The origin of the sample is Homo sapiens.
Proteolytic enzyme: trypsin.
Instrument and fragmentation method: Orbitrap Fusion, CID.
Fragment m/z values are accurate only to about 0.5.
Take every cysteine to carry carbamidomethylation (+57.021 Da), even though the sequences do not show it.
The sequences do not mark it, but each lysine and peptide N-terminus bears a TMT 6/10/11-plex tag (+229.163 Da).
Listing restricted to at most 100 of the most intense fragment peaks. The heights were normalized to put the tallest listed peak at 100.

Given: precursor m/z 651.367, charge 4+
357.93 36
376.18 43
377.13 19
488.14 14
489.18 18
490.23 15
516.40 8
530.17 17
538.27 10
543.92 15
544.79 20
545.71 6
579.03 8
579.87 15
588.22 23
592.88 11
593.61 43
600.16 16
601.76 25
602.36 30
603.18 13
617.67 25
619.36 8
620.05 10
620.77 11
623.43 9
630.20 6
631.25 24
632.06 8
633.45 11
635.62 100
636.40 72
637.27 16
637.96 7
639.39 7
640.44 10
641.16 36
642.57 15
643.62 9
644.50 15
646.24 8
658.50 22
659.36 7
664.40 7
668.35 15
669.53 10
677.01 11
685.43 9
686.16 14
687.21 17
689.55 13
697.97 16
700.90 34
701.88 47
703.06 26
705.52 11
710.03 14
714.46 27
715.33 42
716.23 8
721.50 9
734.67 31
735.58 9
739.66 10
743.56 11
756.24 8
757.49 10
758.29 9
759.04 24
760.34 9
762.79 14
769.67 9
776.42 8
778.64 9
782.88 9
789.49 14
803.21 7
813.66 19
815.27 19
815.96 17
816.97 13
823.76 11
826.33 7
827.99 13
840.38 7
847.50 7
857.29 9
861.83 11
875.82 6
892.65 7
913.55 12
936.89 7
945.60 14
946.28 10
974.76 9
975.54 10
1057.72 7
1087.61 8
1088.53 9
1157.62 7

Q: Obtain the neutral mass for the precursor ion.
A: With 1.00728 as the proton mass, (m/z − 1.00728) × 4 = 2601.439 Da.

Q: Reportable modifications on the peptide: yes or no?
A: Nope.

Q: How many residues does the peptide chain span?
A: 20 amino acid residues.

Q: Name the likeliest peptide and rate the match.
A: MITSAAGIISLLDEDEPQLK
Posterior probability: 99%
Alternatives: none close

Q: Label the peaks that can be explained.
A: 357.93 [y4^2]; 376.18 [y1]; 489.18 [y2]; 579.03 [b10-18^2]; 635.62 [b11-18^2]; 644.50 [b11^2]; 700.90 [b12^2]; 714.46 [y4]; 715.33 [y10^2 or b5-18]; 1057.72 [b18^2]; 1087.61 [y7 or b9]

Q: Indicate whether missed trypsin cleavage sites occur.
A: No missed cleavages.

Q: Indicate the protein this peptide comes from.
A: 26S proteasome non-ATPase regulatory subunit 1 (PSMD1, Q99460), residues 1 to 20.

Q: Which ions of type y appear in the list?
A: y1, y2 and y4.

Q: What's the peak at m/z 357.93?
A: Identity of m/z 357.93: y4^2 - the last 4 residues (PQLK), charge 2+.